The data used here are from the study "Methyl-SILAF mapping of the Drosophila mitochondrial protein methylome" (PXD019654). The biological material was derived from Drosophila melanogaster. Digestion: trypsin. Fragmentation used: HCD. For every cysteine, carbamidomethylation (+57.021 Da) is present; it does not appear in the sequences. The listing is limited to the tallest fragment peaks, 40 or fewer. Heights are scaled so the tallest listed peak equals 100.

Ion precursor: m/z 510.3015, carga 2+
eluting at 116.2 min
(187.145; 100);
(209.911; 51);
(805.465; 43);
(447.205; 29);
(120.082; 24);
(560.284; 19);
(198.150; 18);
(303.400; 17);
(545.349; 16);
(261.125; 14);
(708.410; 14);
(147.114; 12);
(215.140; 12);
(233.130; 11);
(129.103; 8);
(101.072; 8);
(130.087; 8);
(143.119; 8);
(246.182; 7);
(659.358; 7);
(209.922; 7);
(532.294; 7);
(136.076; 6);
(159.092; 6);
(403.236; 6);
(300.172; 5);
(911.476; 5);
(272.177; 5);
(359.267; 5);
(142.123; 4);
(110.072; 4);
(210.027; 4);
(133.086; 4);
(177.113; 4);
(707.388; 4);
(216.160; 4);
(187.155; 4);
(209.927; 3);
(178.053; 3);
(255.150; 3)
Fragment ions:
- y1 +K, 147.114
- y2 +V, 246.182
- y3 +I, 359.267
- y4 +W, 545.349
- y5 +Y, 708.410
- y6 +P, 805.465
- y6^2, 403.236
- b2 +TL, 215.140
- y1-H2O, 129.103
- y1-NH3, 130.087
- a2, 187.145
- int PY-CO, 233.130
- int PY, 261.125
- int WI-CO, 272.177
- int WI, 300.172
- int PYW, 447.205
- int PYWIV, 659.358
- Imm-Y, 136.076
- Imm-W, 159.092
Top hit: TLPYWIVK
Probability: 0.99
Lower-ranked matches: none close
Formula: C52H78N10O11
Matched intensity: 60%
Measured neutral mass: 1018.588 Da
Order not fixed by the main ion series: T1-L2